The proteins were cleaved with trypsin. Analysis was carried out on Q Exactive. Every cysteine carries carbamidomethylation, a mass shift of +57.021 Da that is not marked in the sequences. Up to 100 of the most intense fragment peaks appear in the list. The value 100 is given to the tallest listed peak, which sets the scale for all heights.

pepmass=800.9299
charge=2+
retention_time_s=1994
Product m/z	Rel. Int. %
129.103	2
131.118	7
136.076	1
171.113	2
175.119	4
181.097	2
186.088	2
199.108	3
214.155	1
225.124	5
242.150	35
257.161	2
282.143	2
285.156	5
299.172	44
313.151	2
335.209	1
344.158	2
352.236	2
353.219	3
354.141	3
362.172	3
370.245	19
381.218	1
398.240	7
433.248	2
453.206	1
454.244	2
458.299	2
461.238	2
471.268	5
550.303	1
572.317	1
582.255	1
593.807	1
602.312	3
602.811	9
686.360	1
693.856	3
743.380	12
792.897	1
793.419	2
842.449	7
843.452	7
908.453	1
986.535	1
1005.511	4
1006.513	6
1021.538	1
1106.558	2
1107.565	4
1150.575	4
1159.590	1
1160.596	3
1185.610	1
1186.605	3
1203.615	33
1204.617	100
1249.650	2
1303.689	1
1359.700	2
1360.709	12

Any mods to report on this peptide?
No modification to report.

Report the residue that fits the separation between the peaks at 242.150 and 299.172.
The gap amounts to 57.022; the matching residue is glycine (G) at residue mass 57.021.

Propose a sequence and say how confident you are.
1) LQGVPTYVGNTPQAR, probability 99%

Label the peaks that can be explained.
136.076 immonium Y, 171.113 PT-28 internal, 175.119 y1, 181.097 PT-18 internal, 186.088 QG internal, 199.108 PT internal, 214.155 a2, 225.124 b2-17, 242.150 b2, 282.143 b3-17, 285.156 QGV internal, 299.172 b3, 313.151 NTP internal, 344.158 PTY-18 internal, 362.172 PTY internal, 370.245 a4, 381.218 b4-17, 398.240 b4, 454.244 y4-17, 461.238 VPTY internal, 471.268 y4, 572.317 y5, 602.312 y11^2, 686.360 y6, 743.380 y7, 842.449 y8, 843.452 y8 isotope, 1005.511 y9, 1106.558 y10, 1185.610 y11-18, 1203.615 y11, 1359.700 y13

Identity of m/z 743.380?
The signal at m/z 743.380 corresponds to y7, namely the last 7 residues (GNTPQAR), charge 1+.

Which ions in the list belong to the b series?
b2, b3 and b4.